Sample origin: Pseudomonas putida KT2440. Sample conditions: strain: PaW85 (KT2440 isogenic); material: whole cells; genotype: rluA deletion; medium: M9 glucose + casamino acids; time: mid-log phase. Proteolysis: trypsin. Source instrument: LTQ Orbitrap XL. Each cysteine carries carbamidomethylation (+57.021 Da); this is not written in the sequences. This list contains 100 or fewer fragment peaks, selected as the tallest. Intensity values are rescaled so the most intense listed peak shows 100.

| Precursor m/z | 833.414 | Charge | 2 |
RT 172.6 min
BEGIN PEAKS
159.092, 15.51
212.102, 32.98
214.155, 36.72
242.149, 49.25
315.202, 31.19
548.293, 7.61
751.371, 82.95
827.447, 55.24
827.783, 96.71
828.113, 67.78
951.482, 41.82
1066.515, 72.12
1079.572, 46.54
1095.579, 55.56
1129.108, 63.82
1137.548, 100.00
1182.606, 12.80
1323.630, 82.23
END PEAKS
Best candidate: ATGLWADSLGGAVYER
How sure: 0.90
PTMs: none
Chemical formula: C74H112N20O24
Calculated mass: 1664.8158 Da
Backbone bonds with an ion: 5 of 15
Protein match: aconitate hydratase (acnA-II, Q88KF4)
Location: 334-349
Neutral mass: 1664.813 Da
Annotation:
y7: 751.371
y9: 951.482
y10: 1066.515
y11: 1137.548
y12: 1323.630
b3-H2O: 212.102
immonium W: 159.092